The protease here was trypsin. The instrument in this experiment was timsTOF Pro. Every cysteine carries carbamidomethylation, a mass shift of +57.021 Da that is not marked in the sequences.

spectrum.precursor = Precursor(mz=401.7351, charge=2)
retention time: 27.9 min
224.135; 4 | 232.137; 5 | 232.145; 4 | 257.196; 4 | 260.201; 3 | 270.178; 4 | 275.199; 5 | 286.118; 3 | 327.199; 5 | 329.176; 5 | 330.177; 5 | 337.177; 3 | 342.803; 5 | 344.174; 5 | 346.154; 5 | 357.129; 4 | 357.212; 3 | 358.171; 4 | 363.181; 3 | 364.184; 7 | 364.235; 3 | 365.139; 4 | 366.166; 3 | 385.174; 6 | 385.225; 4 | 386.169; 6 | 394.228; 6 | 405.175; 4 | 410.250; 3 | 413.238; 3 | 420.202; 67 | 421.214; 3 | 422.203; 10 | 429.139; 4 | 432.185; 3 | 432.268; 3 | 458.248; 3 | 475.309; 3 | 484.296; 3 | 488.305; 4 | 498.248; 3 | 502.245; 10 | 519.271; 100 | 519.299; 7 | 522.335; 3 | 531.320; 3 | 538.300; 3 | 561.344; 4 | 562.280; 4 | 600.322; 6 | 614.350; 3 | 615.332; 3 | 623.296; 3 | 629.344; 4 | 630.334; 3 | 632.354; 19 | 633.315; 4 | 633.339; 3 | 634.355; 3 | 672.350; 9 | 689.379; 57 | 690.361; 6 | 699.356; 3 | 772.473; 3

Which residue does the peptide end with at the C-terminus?
R, arginine.

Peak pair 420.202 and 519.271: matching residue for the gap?
A gap of 99.069 fits valine (V), residue mass 99.068.

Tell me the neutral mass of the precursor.
Using (m/z − 1.00728) × 2, the mass is 801.456 Da.

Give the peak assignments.
y2+ 232.137; y3+ 363.181; y4+ 420.202; y5+ 519.271; y6+ 632.354; y7+ 689.379; y3-NH3+ 346.154; y5-NH3+ 502.245; y6-NH3+ 615.332; y7-NH3+ 672.350

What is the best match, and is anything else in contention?
LGIVGMGR
Probability correct: 0.99

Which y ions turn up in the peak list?
y2, y3, y4, y5, y6 and y7.